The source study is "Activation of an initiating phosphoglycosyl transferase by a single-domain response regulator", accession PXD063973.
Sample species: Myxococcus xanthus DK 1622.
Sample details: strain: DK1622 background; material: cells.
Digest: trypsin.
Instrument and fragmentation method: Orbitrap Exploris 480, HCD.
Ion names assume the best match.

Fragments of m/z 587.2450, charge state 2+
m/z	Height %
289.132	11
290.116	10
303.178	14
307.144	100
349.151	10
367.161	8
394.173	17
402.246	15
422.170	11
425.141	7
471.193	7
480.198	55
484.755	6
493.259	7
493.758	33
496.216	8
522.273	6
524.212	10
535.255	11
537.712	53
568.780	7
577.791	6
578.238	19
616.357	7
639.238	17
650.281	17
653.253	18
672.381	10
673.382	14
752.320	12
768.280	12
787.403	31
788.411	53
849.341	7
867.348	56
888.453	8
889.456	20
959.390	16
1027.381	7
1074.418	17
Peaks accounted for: 307.144 y_2, 422.170 y_3, 535.255 y_4, 650.281 y_5, 394.173 y_6(2+), 959.390 y_8, 480.198 y_8(2+), 1074.418 y_9, 537.712 y_9(2+), 524.212 b_5, 639.238 b_6, 752.320 b_7, 867.348 b_8, 1027.381 b_9, 289.132 y_2-H2O, 290.116 y_2-NH3, 471.193 y_8-H2O(2+), 849.341 b_8-H2O, 496.216 a_5, 578.238 p-H2O(2+), 425.141 internal DGDH
Putative peptide: VDGDHDIDC[+57.0215]K
Estimated confidence: 0.99
Modifications: carbamidomethylation on C9
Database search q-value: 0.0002
From protein: Protein YjdM (MXAN_6155, Q1CZ87)
Taxon: Myxococcus xanthus
Termini: one end was not made by the enzyme